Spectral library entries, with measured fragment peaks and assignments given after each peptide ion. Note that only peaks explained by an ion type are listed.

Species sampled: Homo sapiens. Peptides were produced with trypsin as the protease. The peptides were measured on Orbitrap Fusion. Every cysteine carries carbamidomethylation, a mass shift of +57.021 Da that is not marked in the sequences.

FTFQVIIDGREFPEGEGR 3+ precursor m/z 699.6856
[120.081, 81] (immonium F)|[175.119, 6] (y1)|[185.165, 4] (VI-CO internal)|[200.140, 5] (QV-CO internal)|[213.160, 3] (VI internal)|
[215.114, 3] (y2-NH3)|[221.129, 38] (a2)|[228.135, 4] (QV internal)|[231.113, 18] (b2-H2O)|[232.141, 26] (y2)|
[249.124, 20] (b2)|[276.135, 31] (FQ internal)|[375.203, 8] (FQV internal)|[377.182, 7] (TFQ internal)|[378.182, 11] (b3-H2O)|
[418.205, 19] (y4)|[524.251, 6] (b4)|[547.248, 3] (y5)|[567.271, 100] (y10 2+)|[623.320, 2] (b5)|
[624.785, 19] (y11 2+)|[627.274, 3] (y6-NH3)|[644.300, 23] (y6)|[681.326, 32] (y12 2+)|[737.868, 96] (y13 2+)|
[778.401, 2] (y14-H2O 2+)|[787.402, 89] (y14 2+)|[791.368, 13] (y7)|[842.425, 7] (y15-H2O 2+)|[842.920, 27] (y15-NH3 2+)|
[851.432, 45] (y15 2+)|[902.401, 6] (y8-H2O)|[916.458, 5] (y16-NH3 2+)|[920.411, 10] (y8)|[924.965, 62] (y16 2+)|
[966.484, 3] (y17-H2O 2+)|[966.983, 4] (y17-NH3 2+)|[975.490, 16] (y17 2+)|[975.991, 24] (y17 2+ 13C)|[1116.507, 8] (y10-NH3)|
[1133.533, 3] (y10)|[1231.532, 13] (y11-NH3)|[1344.617, 10] (y12-NH3)|[1457.698, 4] (y13-NH3)
Match confidence: confident